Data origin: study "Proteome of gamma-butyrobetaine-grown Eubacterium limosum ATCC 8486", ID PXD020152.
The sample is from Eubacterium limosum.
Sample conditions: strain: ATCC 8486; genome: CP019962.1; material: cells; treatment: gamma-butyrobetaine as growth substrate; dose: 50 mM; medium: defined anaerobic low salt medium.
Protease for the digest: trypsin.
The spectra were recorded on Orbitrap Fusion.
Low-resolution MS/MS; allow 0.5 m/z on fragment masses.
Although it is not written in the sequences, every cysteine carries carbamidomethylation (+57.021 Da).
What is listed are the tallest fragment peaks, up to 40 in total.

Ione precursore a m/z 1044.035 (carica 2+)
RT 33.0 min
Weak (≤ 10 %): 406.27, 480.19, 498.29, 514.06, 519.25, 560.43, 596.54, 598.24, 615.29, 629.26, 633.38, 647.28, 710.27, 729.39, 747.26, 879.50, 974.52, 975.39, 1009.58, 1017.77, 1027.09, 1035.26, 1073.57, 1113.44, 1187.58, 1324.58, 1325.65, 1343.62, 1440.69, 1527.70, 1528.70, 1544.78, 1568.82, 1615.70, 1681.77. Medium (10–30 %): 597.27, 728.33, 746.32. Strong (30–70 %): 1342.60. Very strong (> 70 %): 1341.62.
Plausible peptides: {"ITDVMSVPGNVNNNLLCVK": "high"}
Chemical formula: C88H151N25O29S2; Theoretical neutral mass: 2086.0551 Da; Share of listed intensity explained: 74%; Backbone bonds with an ion: 6 of 18; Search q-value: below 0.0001; Residues whose order the peaks leave open: I1-M5, P8-V11, N12-L15, C17-K19
What each peak is:
519.25  y4
974.52  y8
1341.62  y12
1440.69  y13
1527.70  y14
647.28  b6
1681.77  b16
615.29  y5-NH3
629.26  b6-H2O
728.33  b7-H2O or y6-H2O
746.32  b7 or y6
975.39  y8 M+1
1342.60  y12 M+1
1528.70  y14 M+1